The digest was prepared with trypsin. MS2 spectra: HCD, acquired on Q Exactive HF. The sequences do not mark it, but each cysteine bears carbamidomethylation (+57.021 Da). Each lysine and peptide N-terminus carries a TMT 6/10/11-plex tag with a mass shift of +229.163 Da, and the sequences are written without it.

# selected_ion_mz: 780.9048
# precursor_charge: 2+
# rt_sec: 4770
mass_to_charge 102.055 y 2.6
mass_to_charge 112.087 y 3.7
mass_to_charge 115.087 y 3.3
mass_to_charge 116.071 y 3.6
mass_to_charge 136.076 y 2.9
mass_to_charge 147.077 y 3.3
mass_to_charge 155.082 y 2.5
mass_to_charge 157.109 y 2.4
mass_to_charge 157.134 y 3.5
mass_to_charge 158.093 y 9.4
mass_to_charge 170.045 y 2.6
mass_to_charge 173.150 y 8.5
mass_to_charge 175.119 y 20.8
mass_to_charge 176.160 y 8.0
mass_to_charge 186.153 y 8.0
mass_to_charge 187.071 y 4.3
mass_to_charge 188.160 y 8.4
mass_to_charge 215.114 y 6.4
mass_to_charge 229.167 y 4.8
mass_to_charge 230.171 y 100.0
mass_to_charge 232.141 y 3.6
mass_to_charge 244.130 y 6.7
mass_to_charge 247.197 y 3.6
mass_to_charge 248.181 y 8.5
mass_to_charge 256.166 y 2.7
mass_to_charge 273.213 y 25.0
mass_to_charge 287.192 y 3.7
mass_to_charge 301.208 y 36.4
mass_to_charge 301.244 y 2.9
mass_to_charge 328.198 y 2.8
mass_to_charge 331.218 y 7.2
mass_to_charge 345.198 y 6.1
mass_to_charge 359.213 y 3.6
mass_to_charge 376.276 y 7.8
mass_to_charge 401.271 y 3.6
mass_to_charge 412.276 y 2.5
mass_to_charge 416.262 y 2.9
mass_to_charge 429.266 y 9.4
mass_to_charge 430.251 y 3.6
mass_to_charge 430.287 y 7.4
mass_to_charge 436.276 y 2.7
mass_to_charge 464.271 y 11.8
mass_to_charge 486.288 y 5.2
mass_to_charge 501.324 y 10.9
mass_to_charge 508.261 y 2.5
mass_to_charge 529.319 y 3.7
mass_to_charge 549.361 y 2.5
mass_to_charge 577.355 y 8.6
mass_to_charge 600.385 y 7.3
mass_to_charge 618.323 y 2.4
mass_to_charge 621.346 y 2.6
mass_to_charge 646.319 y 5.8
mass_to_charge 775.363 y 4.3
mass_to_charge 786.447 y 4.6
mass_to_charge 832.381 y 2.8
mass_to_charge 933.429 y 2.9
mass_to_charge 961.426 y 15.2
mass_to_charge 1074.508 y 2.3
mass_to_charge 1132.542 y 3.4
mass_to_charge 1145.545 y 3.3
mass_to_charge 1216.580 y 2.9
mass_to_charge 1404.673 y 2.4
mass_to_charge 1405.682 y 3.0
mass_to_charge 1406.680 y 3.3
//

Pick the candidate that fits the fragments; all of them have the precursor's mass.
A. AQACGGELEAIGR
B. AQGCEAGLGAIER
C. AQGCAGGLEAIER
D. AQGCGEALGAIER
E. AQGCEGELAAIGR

Best fit: E

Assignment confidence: 0.99
Peak annotations:
102.06: immonium E
112.09: immonium R-NH3
157.11: y1-H2O
158.09: y1-NH3
175.12: y1
215.11: y2-NH3
230.17: cleaved tag
232.14: y2
256.17: int(LAA)
273.21: a1
301.21: b1
328.20: y3-NH3
401.27: a2
416.26: y4
429.27: b2
486.29: b3
600.39: y6
618.32: a4
646.32: b4
775.36: b5
786.45: y8
832.38: b6
933.43: a7
961.43: b7
1074.51: b8
1132.54: y11
1145.55: b9
1216.58: b10